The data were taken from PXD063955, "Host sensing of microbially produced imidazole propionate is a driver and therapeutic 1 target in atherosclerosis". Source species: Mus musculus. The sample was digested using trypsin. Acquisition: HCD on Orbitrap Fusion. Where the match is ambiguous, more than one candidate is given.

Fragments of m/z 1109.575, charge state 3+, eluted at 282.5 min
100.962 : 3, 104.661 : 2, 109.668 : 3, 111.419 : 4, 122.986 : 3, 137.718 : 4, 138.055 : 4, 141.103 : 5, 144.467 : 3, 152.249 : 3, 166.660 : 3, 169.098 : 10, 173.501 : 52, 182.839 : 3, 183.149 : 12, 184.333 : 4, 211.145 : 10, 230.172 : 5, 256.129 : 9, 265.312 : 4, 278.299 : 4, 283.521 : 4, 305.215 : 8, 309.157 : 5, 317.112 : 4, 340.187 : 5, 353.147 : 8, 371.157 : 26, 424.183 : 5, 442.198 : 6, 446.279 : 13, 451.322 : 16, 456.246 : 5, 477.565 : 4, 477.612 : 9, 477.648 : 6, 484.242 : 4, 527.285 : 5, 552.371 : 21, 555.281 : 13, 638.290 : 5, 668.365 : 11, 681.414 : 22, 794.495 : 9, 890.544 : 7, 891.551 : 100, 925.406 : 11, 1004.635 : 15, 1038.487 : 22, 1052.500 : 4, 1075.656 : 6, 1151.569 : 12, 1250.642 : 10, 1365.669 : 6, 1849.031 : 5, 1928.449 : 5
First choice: NADLHSGTELIVDNSMAPASDLALPLETK(tmtpro), probability 90%
Matched intensity: 65%
Backbone bonds with an ion: 12 of 28
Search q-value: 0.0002
Source protein: Microtubule-associated protein 4 (Map4, P27546)
Protein positions: 529-557
Protein's organism: Mus musculus
Neutral mass: 3325.703 Da
Order not shown by the fragments: N1-S6, G7-E9, N14-A23
Marked peaks:
141.10 → internal AP-CO
169.10 → internal AP
183.15 → internal LP-CO
211.15 → internal LP
256.13 → internal PAS
305.22 → tag ion
317.11 → internal DNS
340.19 → internal PLE
371.16 → internal PASD
446.28 → y5++
451.32 → y1+
484.24 → internal PASDL
552.37 → y2+
555.28 → internal PASDLA
638.29 → b6+
681.41 → y3+
794.50 → y4+
891.55 → y5+
925.41 → b9+
1004.64 → y6+
1038.49 → b10+
1151.57 → b11+
1250.64 → b12+
1365.67 → b13+